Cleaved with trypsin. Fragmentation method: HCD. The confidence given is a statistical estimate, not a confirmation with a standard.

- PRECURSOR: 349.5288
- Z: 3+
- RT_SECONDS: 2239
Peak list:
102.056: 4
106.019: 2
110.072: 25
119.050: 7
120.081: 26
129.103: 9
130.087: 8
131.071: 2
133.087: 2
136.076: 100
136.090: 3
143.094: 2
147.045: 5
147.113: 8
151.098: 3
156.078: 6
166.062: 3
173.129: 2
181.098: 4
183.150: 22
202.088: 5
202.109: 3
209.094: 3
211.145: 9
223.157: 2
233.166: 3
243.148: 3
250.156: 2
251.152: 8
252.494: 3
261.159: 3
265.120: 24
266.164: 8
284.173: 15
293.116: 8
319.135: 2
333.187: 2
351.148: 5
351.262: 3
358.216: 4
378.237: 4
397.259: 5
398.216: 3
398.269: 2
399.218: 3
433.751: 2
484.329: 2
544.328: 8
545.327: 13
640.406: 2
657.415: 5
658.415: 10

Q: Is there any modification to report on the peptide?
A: No modifications to list.

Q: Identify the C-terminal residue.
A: Lysine, i.e. K.

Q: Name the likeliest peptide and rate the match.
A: YEPLFLHK, high, 99%

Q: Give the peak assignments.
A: immonium E 102.056; immonium H 110.072; immonium F 120.081; y1-H2O 129.103; y1-NH3 130.087; immonium Y 136.076; y1 147.113; internal PL-CO 183.150; internal PL 211.145; internal LH-CO 223.157; internal LH 251.152; a2 265.120; y2-H2O 266.164; y2 284.173; b2 293.116; internal PLF 358.216; y3 397.259; y7-NH3(2+) 433.751; y4 544.328; y5 657.415

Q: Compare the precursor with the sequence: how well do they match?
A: Error +4.7 ppm vs. calculated m/z 349.5272.